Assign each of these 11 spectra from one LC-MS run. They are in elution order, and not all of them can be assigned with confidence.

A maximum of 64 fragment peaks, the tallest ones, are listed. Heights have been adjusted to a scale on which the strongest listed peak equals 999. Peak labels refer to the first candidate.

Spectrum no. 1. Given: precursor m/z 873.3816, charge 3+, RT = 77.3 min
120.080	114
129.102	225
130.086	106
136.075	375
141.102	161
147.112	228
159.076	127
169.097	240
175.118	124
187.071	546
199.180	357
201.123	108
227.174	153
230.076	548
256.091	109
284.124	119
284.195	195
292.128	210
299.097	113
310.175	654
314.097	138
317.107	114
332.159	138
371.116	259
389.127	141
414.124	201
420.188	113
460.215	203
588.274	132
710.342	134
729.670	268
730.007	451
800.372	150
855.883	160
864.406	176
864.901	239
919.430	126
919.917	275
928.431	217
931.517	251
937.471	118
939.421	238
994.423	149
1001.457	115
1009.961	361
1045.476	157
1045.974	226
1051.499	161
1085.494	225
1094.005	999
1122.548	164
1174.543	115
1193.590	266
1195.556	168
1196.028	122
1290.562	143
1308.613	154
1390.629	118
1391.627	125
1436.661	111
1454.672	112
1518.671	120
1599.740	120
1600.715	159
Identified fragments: {"y1": 147.11, "y2": 310.18, "y5": 710.34, "y7": 937.47, "y8": 1051.50, "y9": 1122.55, "y10": 1193.59, "y11": 1308.61, "y12": 1436.66, "y13": 1599.74, "y13++": 800.37, "y14++": 864.41, "y15++": 928.43, "y16++": 1009.96, "y17++": 1045.48, "y18++": 1094.01, "b2": 230.08, "b3": 317.11, "y1-H2O": 129.10, "y1-NH3": 130.09, "y14-NH3++": 855.88, "y15-H2O++": 919.43, "y15-NH3++": 919.92, "y16-NH3++": 1001.46, "y18-NH3++": 1085.49, "b3-H2O": 299.10, "b4-H2O": 414.12, "int(PA-CO)": 141.10, "int(DA-CO)": 159.08, "int(PA)": 169.10, "int(DA)": 187.07, "int(DPA)": 284.12, "int(YQ)": 292.13, "int(PAY)": 332.16, "int(YQQ)": 420.19, "int(PAYQ)": 460.22, "int(PAYQQ)": 588.27, "imm. Y": 136.08, "y14++ iso1": 864.90, "y17++ iso1": 1045.97}
Best hit: (carb)-GESDPAYQQYQDAANNLREDYK (prob. 99%)
PTMs: carbamylation on the N-terminus | Elemental formula: C110H160N32O43 | Precursor mass error: -3.3 ppm | Protein: Protein disulfide-isomerase A4 (PDIA4, P13667)

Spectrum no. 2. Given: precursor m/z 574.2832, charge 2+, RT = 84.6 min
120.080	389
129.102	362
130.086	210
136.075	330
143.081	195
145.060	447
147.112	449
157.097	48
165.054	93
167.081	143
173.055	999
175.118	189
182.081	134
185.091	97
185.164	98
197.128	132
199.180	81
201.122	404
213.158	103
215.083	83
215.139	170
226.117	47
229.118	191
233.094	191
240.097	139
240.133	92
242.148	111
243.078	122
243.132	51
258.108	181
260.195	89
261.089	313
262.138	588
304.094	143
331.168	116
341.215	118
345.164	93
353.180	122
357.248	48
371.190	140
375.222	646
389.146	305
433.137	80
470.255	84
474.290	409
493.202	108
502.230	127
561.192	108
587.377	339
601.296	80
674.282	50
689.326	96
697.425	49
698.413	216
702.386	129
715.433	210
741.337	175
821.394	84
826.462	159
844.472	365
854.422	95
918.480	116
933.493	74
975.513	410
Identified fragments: {"y1": 147.11, "y2": 262.14, "y3": 375.22, "y4": 474.29, "y5": 587.38, "y6": 715.43, "y7": 844.47, "y8": 975.51, "b1": 173.06, "b2": 304.09, "b3": 433.14, "b4": 561.19, "b5": 674.28, "y1-H2O": 129.10, "y1-NH3": 130.09, "y6-H2O": 697.43, "y7-H2O": 826.46, "a1": 145.06, "int(LV-CO)": 185.16, "int(LD-CO)": 201.12, "int(LV)": 213.16, "int(LD)": 229.12, "int(ME-CO)": 233.09, "int(EQ-H2O)": 240.10, "int(QL)": 242.15, "int(ME-H2O)": 243.08, "int(EQ)": 258.11, "int(ME)": 261.09, "int(QLV)": 341.22, "int(EQL-H2O)": 353.18, "int(EQL)": 371.19, "int(MEQ)": 389.15, "int(EQLV)": 470.26, "int(MEQL)": 502.23}
Best hit: (carb)-EMEQLVLDK (prob. 99%)
PTMs: carbamylation on the N-terminus | Elemental formula: C48H82N12O18S | Precursor mass error: -6.3 ppm | Protein: Synapse-associated protein 1 (SYAP1, Q96A49)

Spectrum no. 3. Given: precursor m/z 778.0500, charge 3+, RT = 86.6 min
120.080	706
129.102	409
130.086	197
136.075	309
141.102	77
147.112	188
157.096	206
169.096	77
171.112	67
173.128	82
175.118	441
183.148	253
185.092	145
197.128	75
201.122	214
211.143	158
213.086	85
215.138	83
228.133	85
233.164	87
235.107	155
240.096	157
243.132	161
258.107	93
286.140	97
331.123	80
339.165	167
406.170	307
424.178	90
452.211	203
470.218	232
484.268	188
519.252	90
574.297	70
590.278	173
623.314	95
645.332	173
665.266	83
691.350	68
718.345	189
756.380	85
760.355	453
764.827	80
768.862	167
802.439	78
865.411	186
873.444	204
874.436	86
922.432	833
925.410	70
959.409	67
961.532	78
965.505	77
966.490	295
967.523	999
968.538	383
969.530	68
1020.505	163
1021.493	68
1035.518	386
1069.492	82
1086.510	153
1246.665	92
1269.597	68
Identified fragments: {"y1": 175.12, "y4": 519.25, "y6": 718.35, "y7": 865.41, "y8": 922.43, "y9": 1035.52, "b7": 756.38, "b10": 1086.51, "b2-NH3": 240.10, "b3-NH3": 339.17, "int(TND)": 331.12, "imm. F": 120.08}
Best hit: QQVASLETNDPILGFQATNER at M+1 (prob. 35%) / Q(deam)QVASLETNDPILGFQATNER (prob. 30%) / QQVASLETN(deam)DPILGFQATNER (prob. 15%) / QQ(deam)VASLETNDPILGFQATNER (prob. 10%)
Protein: NudC domain-containing protein 1 (NUDCD1, Q96RS6)

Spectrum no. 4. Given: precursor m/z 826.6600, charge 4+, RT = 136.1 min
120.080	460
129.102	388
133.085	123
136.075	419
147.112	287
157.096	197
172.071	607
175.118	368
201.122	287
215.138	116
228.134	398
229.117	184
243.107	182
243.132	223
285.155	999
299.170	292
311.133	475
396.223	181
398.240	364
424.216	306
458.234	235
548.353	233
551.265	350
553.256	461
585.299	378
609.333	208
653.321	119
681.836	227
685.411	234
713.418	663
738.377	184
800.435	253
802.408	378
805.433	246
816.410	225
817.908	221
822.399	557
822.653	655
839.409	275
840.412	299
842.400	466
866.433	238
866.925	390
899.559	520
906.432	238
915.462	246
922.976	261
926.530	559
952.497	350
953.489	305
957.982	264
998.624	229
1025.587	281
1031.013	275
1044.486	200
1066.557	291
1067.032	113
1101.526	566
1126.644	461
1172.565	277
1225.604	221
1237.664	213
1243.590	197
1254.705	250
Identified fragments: {"y1": 175.12, "y4": 548.35, "y5": 685.41, "y6": 800.44, "y7": 915.46, "y7++": 458.23, "y9": 1101.53, "y9++": 551.27, "y10": 1172.57, "y11": 1243.59, "b7": 842.40, "b11": 1225.60, "b12++": 681.84, "b13++": 738.38, "b14++": 802.41, "b15++": 866.43, "b16++": 922.98, "b18++": 1031.01, "y16-NH3++": 906.43, "b5-NH3": 653.32, "b17-NH3++": 957.98, "prec-NH3++++": 822.40, "imm. F": 120.08, "prec-NH3++++ iso1": 822.65}
Best hit: (carb)-RVEELGDLAQAHIQQLSEAAGEDDHFLIR (prob. 99%)
PTMs: carbamylation on the N-terminus | Elemental formula: C141H223N43O49 | Precursor mass error: -5.2 ppm | Protein: RAB7A-interacting MON1-CCZ1 complex subunit 1 (RIMOC1, A6NDU8)

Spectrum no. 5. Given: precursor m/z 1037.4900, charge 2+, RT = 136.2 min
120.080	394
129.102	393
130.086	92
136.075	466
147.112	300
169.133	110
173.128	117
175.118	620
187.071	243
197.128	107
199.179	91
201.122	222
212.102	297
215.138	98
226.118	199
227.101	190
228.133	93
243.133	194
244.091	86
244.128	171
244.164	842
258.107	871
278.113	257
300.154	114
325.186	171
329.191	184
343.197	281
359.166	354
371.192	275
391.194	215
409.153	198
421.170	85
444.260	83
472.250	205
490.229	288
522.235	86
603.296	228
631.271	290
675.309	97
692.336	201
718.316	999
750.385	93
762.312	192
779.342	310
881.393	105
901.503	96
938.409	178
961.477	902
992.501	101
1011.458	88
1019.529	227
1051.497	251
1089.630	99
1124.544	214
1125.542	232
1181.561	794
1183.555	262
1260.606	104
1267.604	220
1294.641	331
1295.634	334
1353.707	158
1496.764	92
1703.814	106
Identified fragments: {"y1": 147.11, "y2": 244.16, "y4": 490.23, "y6": 750.39, "y8": 961.48, "y9": 1124.54, "y10": 1181.56, "y11": 1294.64, "b2": 187.07, "b3": 258.11, "b4": 371.19, "b7": 779.34, "y1-H2O": 129.10, "y1-NH3": 130.09, "b6-NH3": 631.27, "b7-NH3": 762.31, "a4": 343.20, "int(PN)": 212.10, "int(YN)": 278.11, "int(DAI)": 300.15, "int(IYN)": 391.19, "int(YNM)": 409.15, "int(PNFI)": 472.25, "int(IYNM)": 522.24, "int(PNFIM)": 603.30, "int(PNFIMD)": 718.32, "imm. F": 120.08, "imm. Y": 136.08, "y9 iso1": 1125.54, "y11 iso1": 1295.63}
Best hit: ADAIYNMIGYPNFIMDPK at M+1 (prob. 90%)
PTMs: none | Elemental formula: C95H141N21O27S2 | Protein: Endothelin-converting enzyme 1 (ECE1, P42892)

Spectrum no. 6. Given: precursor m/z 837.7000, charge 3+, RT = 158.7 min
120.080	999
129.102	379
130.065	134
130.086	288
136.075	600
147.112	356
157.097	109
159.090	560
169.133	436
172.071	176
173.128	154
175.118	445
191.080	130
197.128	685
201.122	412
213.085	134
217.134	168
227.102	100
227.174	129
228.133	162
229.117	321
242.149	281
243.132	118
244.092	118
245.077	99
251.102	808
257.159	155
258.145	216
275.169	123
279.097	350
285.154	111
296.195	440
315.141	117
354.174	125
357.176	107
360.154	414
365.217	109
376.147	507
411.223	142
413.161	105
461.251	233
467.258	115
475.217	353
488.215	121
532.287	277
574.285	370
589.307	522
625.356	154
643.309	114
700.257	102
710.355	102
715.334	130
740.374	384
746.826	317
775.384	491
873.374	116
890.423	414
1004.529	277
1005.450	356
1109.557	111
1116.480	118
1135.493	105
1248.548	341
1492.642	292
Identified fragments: {"y1": 147.11, "y2": 275.17, "y3": 461.25, "y4": 532.29, "y5": 589.31, "y6": 775.38, "y7": 890.42, "y8": 1005.45, "y12": 1492.64, "y12++": 746.83, "b2": 279.10, "b3": 376.15, "b4": 475.22, "b5": 574.29, "y1-H2O": 129.10, "y1-NH3": 130.09, "y2-H2O": 257.16, "y2-NH3": 258.15, "y7-NH3": 873.37, "y9-NH3": 1116.48, "b6-H2O": 643.31, "a2": 251.10, "int(PV-CO)": 169.13, "int(SI-CO)": 173.13, "int(PV)": 197.13, "int(SI)": 201.12, "int(DP)": 213.09, "int(IE)": 243.13, "int(DQ)": 244.09, "int(ED)": 245.08, "int(PVV)": 296.20, "int(WQ)": 315.14, "int(DPF)": 360.15, "int(PFDQ)": 488.22, "int(PVVSIE)": 625.36, "imm. F": 120.08, "imm. Y": 136.08, "imm. W": 159.09}
Best hit: DYPVVSIEDPFDQDDWGAWQK at M+1 (prob. 90%)
PTMs: none | Elemental formula: C115H156N26O38 | Protein: Alpha-enolase (ENO1, P06733)

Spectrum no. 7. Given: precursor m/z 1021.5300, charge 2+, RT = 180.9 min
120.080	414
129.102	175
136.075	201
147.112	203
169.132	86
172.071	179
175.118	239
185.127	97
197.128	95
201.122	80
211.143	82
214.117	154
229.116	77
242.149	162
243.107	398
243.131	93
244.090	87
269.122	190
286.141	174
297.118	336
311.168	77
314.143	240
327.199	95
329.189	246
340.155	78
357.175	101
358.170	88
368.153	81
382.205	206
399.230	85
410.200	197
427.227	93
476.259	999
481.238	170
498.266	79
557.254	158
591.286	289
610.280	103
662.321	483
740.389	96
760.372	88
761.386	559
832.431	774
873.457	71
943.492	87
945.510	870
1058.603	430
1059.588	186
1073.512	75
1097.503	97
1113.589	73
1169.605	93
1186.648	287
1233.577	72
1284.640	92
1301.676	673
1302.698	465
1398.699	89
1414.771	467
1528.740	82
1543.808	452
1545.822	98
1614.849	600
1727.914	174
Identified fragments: {"y1": 175.12, "y3": 329.19, "y4": 476.26, "y5": 591.29, "y6": 662.32, "y7": 761.39, "y8": 832.43, "y9": 945.51, "y10": 1058.60, "y11": 1186.65, "y12": 1301.68, "y13": 1414.77, "y14": 1543.81, "y15": 1614.85, "y16": 1727.91, "b2": 172.07, "b3": 243.11, "b4": 314.14, "b5": 427.23, "b6": 498.27, "b8": 740.39, "y12-NH3": 1284.64, "b4-NH3": 297.12, "b5-NH3": 410.20, "b6-NH3": 481.24, "b7-NH3": 610.28, "a5": 399.23, "int(AL)": 185.13, "int(LD-CO)": 201.12, "int(LD)": 229.12, "int(QL)": 242.15, "int(EL)": 243.13, "int(DQ)": 244.09, "int(AALA)": 327.20, "int(LDQ)": 357.18, "imm. F": 120.08}
Best hit: GNAALAELDQLLAVADFGPR at M+1 (prob. 90%)
PTMs: none | Elemental formula: C90H145N25O29 | Protein: Putative ribosome-binding factor A, mitochondrial (RBFA, Q8N0V3)

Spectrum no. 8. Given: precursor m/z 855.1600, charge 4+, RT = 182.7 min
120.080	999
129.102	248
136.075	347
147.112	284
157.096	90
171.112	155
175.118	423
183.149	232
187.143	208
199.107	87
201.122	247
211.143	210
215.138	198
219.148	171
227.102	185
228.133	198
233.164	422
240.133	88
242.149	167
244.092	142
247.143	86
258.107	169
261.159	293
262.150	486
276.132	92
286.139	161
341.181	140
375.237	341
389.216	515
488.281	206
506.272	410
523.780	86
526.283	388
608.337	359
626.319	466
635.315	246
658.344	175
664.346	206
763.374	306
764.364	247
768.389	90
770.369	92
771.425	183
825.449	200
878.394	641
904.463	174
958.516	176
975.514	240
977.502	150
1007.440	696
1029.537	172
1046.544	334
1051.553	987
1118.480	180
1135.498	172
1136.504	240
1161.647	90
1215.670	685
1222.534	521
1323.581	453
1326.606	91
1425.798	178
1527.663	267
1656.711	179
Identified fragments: {"y1": 175.12, "y2": 262.15, "y3": 375.24, "y4": 506.27, "y5": 635.32, "y6": 763.37, "y7": 878.39, "y8": 1007.44, "y9": 1135.50, "y10": 1222.53, "y11": 1323.58, "y13": 1527.66, "y14": 1656.71, "b2": 261.16, "b3": 389.22, "b4": 488.28, "b8": 904.46, "b9": 975.51, "b10": 1046.54, "y9-NH3": 1118.48, "b6-H2O": 658.34, "b7-H2O": 771.43, "a2": 233.16, "int(GV-CO)": 129.10, "int(GV)": 157.10, "int(TL-CO)": 187.14, "int(LS)": 201.12, "int(TL)": 215.14, "int(QV)": 228.13, "int(DQ)": 244.09, "int(QE)": 258.11, "int(FQ)": 276.13, "int(GVE)": 286.14, "imm. F": 120.08, "y9 iso1": 1136.50}
Best hit: LFQVSTLDAALSGTLSGVEGFTSQEDQEMLSR at M+1 (prob. 90%)
PTMs: none | Elemental formula: C146H234N38O54S | Protein: DNA replication licensing factor MCM5 (MCM5, P33992)

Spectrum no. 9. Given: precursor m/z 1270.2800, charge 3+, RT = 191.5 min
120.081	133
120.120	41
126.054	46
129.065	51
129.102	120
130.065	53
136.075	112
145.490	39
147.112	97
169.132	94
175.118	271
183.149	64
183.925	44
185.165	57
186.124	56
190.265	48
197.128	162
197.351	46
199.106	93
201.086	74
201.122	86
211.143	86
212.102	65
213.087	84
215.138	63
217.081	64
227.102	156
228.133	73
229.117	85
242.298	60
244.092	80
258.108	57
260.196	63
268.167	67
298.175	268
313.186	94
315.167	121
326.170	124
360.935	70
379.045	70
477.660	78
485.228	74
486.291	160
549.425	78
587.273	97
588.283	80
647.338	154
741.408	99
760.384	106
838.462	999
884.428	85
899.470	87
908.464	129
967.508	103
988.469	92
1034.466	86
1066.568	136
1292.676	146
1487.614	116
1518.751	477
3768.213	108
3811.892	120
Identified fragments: {"y1": 147.11, "y2": 260.20, "y4": 486.29, "y7": 741.41, "y8": 838.46, "y9": 967.51, "y10": 1066.57, "y12": 1292.68, "y14": 1518.75, "y17++": 908.46, "b8": 1034.47, "y1-H2O": 129.10, "y17-H2O++": 899.47, "b5-H2O": 587.27, "int(PVT)": 298.18, "int(EPV)": 326.17, "imm. F": 120.08}
Best hit: DFQTLENWMLQTLNEEPVTPEPEVEPPSAPELK at M+1 (prob. 85%)
PTMs: none | Elemental formula: C170H259N39O58S | Protein: Thioredoxin domain-containing protein 5 (TXNDC5, Q8NBS9)

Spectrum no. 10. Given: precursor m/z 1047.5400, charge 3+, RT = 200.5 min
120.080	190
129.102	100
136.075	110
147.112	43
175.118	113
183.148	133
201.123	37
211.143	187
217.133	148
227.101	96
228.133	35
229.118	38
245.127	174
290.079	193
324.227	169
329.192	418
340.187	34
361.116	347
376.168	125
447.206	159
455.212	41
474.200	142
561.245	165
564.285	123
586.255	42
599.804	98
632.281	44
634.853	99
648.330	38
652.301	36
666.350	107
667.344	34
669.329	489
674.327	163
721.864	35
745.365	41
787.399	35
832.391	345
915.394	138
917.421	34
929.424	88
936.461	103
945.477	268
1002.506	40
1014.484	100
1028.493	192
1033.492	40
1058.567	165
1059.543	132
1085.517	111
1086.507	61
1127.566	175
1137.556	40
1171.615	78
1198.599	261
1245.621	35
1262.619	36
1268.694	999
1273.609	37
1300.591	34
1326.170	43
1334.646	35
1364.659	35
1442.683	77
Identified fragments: {"y1": 175.12, "y3": 329.19, "y6": 669.33, "y7": 832.39, "y8": 945.48, "y9": 1058.57, "y11": 1268.69, "y11++": 634.85, "b2": 211.14, "b3": 340.19, "b8": 929.42, "b9": 1028.49, "b10": 1127.57, "b11": 1198.60, "y6-NH3": 652.30, "a2": 183.15, "int(LD-CO)": 201.12, "int(PF-CO)": 217.13, "int(PE)": 227.10, "int(NI)": 228.13, "int(LD)": 229.12, "int(PF)": 245.13, "int(IPL)": 324.23, "int(PFM)": 376.17, "int(APFM)": 447.21, "int(PELD)": 455.21, "int(PFMAN)": 561.25, "int(PELDM)": 586.26, "int(PFMANI)": 674.33, "imm. F": 120.08, "imm. Y": 136.08}
Best hit: IPELDMTEVVAPFMANIPLLLYPQDGPR at M+1 (prob. 90%)
PTMs: none | Elemental formula: C144H227N33O41S2 | Protein: Prosaposin (PSAP, P07602)

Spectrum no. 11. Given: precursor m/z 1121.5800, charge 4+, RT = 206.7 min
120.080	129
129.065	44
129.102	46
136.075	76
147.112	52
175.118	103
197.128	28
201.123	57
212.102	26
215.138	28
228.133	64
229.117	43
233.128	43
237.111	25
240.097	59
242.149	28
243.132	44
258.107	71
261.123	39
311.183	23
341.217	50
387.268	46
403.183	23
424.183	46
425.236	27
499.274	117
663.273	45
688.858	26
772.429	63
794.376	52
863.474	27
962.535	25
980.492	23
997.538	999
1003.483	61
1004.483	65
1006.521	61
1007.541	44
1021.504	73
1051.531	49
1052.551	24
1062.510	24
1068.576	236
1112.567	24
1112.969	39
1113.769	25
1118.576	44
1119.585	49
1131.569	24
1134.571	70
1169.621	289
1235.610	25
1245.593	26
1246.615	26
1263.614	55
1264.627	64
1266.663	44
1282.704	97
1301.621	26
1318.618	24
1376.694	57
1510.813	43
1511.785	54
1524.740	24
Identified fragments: {"y1": 175.12, "y3": 387.27, "y7": 772.43, "y9": 997.54, "y9++": 499.27, "y10": 1068.58, "y11": 1169.62, "y12": 1282.70, "y14": 1510.81, "b2": 258.11, "b6": 794.38, "b8": 1021.50, "b9": 1134.57, "b10": 1263.61, "b11": 1376.69, "y10-NH3": 1051.53, "y21-NH3++": 1118.58, "b2-H2O": 240.10, "b5-H2O": 663.27, "b8-H2O": 1003.48, "b8-NH3": 1004.48, "b10-H2O": 1245.59, "int(TL-H2O)": 197.13, "int(LD-CO)": 201.12, "int(TL)": 215.14, "int(LN)": 228.13, "int(LD)": 229.12, "int(PY-CO)": 233.13, "int(LQ)": 242.15, "int(IE)": 243.13, "int(PY)": 261.12, "int(LNL)": 341.22, "int(PYY)": 424.18, "imm. F": 120.08, "imm. Y": 136.08, "b10 iso1": 1264.63}
Best hit: EQPYYLNLIELFLQSSYQTEIGQTLDLLTAPQGNVDLVR at M+1 (prob. 85%)
PTMs: none | Elemental formula: C203H317N49O65 | Protein: Farnesyl pyrophosphate synthase (FDPS, P14324)

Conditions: Organism: Homo sapiens. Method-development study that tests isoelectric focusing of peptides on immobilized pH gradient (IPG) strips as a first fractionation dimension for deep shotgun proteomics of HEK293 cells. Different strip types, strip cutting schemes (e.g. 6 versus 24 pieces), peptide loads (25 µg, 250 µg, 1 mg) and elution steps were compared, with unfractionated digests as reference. Proteolysis: trypsin. Which fragmentation method? HCD.